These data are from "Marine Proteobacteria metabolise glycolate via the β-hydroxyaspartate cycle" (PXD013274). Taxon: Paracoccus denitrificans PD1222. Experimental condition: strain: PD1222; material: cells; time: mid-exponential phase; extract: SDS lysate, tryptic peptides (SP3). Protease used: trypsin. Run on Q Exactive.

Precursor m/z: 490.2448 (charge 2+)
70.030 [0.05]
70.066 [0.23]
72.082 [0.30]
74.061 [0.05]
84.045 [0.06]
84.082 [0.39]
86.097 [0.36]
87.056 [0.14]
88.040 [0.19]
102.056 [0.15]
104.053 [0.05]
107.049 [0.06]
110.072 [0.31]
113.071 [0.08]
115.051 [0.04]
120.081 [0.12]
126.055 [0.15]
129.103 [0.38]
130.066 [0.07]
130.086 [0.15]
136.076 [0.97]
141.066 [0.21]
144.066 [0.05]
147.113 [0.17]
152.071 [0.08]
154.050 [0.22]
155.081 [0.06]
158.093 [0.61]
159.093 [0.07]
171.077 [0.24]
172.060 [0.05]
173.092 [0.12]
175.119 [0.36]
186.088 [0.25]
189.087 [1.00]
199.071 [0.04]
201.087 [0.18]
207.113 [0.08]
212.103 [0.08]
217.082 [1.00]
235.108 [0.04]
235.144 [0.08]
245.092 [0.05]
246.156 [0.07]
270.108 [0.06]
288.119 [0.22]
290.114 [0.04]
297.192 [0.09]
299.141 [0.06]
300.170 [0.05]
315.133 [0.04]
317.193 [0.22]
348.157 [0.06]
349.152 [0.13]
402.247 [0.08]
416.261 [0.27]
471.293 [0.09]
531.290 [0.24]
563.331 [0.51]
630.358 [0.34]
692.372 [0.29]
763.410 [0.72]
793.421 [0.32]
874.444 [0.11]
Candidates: {"SEAEFVAAR": "firm"}
Elemental formula: C42H66N12O15 | Calculated monoisotopic mass: 978.4771 Da | Bond coverage: 7 of 8 | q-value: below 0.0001
Fragment ions:
- y1, 175.12
- y2, 246.16
- y3, 317.19
- y4, 416.26
- y5, 563.33
- y6, 692.37
- y7, 763.41
- b2, 217.08
- b3, 288.12
- y1-NH3, 158.09
- y3-NH3, 300.17
- y8-H2O, 874.44
- b2-H2O, 199.07
- b3-H2O, 270.11
- a2, 189.09
- EA-CO internal, 173.09
- EA internal, 201.09
- AEF internal, 348.16
- imm. V, 72.08
- imm. E-H2O, 84.05
- imm. E, 102.06
- imm. F, 120.08